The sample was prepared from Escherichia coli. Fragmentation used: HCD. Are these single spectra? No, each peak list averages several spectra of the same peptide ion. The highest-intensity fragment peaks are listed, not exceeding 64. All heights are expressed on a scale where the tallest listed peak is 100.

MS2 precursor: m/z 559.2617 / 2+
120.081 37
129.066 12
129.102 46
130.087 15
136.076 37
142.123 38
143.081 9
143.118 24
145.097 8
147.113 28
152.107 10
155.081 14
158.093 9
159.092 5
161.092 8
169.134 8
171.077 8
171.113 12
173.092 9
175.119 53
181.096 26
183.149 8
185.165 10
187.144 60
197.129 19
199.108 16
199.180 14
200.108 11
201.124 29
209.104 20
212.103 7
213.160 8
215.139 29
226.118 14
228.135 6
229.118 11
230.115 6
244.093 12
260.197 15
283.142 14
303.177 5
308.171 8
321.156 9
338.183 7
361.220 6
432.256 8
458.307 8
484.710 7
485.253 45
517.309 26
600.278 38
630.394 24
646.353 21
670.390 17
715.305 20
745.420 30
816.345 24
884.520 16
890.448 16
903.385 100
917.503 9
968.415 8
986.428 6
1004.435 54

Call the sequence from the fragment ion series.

The precursor at m/z 559.2617 with charge 2+ has a neutral mass of 1116.509 Da.

y ladder from the C-terminus, baseline water + proton = 19.018:
y1 175.119: +156.101 = R
y2 338.183: +163.064 = Y
y3 485.253: +147.070 = F
y4 600.278: +115.025 = D
y5 715.305: +115.027 = D
y7 903.385: +188.080 = a gap, perhaps G + M, or S + T
y8 1004.435: +101.050 = T
Last y ion to whole peptide (MH+): 113.08 = L/I

Result: LT<188.080>DDFYR, incomplete where a mass is shown. Any L could be I.

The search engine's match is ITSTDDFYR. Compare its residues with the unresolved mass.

188.080 = ST (calculated 188.080)
Its calculated mass is 1116.509 Da, and the precursor gives 1116.509.

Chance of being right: 99%
Marked peaks: imm F = 120.081 | imm Y = 136.076 | y1-NH3 = 158.093 | y1 = 175.119 | a2 = 187.144 | b2-H2O = 197.129 | b2 = 215.139 | y2-NH3 = 321.156 | y2 = 338.183 | y3 = 485.253 | y4 = 600.278 | y5 = 715.305 | y7 = 903.385 | y8-H2O = 986.428 | y8 = 1004.435